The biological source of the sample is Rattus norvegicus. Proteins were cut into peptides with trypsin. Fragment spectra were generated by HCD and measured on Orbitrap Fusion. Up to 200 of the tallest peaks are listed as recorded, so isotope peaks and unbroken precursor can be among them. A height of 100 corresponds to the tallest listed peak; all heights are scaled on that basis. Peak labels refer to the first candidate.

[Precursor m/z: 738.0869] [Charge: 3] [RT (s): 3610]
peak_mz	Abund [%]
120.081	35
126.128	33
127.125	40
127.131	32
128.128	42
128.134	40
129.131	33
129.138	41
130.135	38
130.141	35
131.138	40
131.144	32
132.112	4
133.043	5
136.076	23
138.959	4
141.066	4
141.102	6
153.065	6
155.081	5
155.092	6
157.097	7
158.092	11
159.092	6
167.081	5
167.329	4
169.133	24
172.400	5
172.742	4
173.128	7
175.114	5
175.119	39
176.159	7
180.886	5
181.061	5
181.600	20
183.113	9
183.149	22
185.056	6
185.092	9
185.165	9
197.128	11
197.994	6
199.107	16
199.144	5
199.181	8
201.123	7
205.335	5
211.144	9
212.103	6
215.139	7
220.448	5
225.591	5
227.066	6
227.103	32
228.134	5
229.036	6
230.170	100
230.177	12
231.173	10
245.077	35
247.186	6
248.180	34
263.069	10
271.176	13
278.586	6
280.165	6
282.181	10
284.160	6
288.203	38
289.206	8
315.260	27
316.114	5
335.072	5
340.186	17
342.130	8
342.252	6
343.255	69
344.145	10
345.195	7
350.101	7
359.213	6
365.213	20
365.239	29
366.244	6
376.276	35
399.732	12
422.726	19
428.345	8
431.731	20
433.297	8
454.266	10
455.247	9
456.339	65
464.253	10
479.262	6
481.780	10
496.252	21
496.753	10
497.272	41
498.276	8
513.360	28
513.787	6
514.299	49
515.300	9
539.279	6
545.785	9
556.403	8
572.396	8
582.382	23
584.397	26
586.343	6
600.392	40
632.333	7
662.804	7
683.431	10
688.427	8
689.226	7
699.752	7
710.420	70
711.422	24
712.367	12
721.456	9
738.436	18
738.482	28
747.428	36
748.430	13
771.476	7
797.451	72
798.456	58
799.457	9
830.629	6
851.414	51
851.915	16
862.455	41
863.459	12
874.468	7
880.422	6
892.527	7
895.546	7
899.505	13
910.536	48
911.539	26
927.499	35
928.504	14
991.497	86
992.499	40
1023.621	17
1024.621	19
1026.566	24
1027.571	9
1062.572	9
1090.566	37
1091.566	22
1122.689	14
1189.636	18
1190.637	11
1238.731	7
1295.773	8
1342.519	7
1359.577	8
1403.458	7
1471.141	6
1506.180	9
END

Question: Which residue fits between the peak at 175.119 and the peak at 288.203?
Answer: The gap equals 113.084 and corresponds to leucine or isoleucine (L/I), which has a residue mass of 113.084.

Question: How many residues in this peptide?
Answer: Number of residues: 18.

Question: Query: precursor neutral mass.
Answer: 2211.239 Da, i.e. (m/z − 1.00728) × 3.

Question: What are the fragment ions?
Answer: 126.13 [reporter]; 127.13 [reporter]; 127.13 [reporter]; 128.13 [reporter]; 128.13 [reporter]; 129.13 [reporter]; 129.14 [reporter]; 130.14 [reporter]; 130.14 [reporter]; 131.14 [reporter]; 131.14 [reporter]; 157.10 [int. SP-CO]; 158.09 [y1-NH3]; 167.08 [int. SP-H2O]; 169.13 [int. PV-CO]; 173.13 [int. LS-CO]; 175.12 [y1]; 183.11 [int. LS-H2O]; 185.09 [int. SP]; 197.13 [int. PV]; 199.11 [int. PE-CO]; 199.14 [int. VV]; 201.12 [int. LS]; 227.07 [int. DE-H2O]; 227.10 [int. PE]; 230.17 [tag ion]; 231.17 [tag ion iso1]; 245.08 [int. DE]; 263.07 [int. M(ox)D]; 271.18 [y2-NH3]; 284.16 [int. SPV]; 288.20 [y2]; 289.21 [y2 iso1]; 315.26 [a1]; 340.19 [int. PEL]; 343.26 [b1]; 344.15 [int. DEV]; 350.10 [int. SM(ox)D]; 428.35 [a2]; 456.34 [b2]; 497.27 [y4-NH3]; 498.28 [y4-NH3 iso1]; 513.36 [b3]; 514.30 [y4]; 515.30 [y4 iso1]; 572.40 [a4]; 582.38 [b4-H2O]; 600.39 [b4]; 683.43 [b5-CH4SO]; 710.42 [y6]; 711.42 [y6 iso1]; 747.43 [b5]; 748.43 [b5 iso1]; 797.45 [y7]; 798.46 [b6-CH4SO]; 799.46 [b6-CH4SO iso1]; 862.46 [b6]; 863.46 [b6 iso1]; 892.53 [y8-H2O]; 910.54 [y8]; 911.54 [y8 iso1]; 927.50 [b7-CH4SO]; 928.50 [b7-CH4SO iso1]; 991.50 [b7]; 992.50 [b7 iso1]; 1023.62 [y9]; 1024.62 [y9 iso1]; 1026.57 [b8-CH4SO]; 1027.57 [b8-CH4SO iso1]; 1062.57 [a8]; 1090.57 [b8]; 1091.57 [b8 iso1]; 1122.69 [y10]; 1189.64 [b9]; 1190.64 [b9 iso1]

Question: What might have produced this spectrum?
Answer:
1. (tmt)-LLGSM(ox)DEVVLLSPVPELR - 0.99

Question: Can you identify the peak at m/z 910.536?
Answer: m/z 910.536 is due to y8, that is, the last 8 residues (LSPVPELR), charge 1+.

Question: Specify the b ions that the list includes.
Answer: b1, b2, b3, b4, b5, b6, b7, b8 and b9.

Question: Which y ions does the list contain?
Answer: y1, y2, y4, y6, y7, y8, y9 and y10.